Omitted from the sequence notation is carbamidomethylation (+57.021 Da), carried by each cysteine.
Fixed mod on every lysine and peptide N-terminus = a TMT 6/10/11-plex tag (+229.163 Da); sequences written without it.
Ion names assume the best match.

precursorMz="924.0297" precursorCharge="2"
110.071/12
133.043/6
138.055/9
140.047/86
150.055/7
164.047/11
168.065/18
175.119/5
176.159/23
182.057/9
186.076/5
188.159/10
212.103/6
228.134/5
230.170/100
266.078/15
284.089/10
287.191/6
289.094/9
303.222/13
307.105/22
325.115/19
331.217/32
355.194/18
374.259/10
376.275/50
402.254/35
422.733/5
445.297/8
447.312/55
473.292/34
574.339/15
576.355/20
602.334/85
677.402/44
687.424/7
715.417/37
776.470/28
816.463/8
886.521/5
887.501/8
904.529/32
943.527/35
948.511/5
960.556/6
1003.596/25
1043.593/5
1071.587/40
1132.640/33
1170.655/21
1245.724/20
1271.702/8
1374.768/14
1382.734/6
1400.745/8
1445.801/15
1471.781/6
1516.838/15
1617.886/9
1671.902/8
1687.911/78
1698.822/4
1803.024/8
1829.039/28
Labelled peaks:
230.170 → intact tag
602.334 → b4
447.312 → y2
376.275 → y1
677.402 → y4
1071.587 → b8
715.417 → b5
402.254 → b2
943.527 → b7
473.292 → b3
1132.640 → y8
331.217 → b1
904.529 → y6
776.470 → y5
1003.596 → y7
1170.655 → b9
1245.724 → y9
576.355 → y3
1445.801 → y11
574.339 → a4
1516.838 → y12
1374.768 → y10
303.222 → a1
374.259 → a2
1400.745 → b11
887.501 → y6-NH3
445.297 → a3
1271.702 → b10
687.424 → a5
1382.734 → b11-H2O
1471.781 → b12
228.134 → internal VQ
1043.593 → a8
886.521 → y6-H2O
Top hit: TAAEIEVQVTEAK
ID confidence: 99%
Other candidates: none
Modified residues: only the fixed ones
Monoisotopic mass: 1846.0453 Da
Cleavages seen: 12 of 12
Source protein: AAA+ ATPase domain-containing protein (NEMVEDRAFT_v1g159788, A7RKK0)
Species: Nematostella vectensis
Residues whose order the peaks leave open: none

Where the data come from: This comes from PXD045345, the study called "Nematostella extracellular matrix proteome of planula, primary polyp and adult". Sample from Nematostella vectensis. Conditions of this sample: material: decellularized mesoglea (extracellular matrix). Digestion of the proteins employed trypsin. Instrument for these spectra: Q Exactive.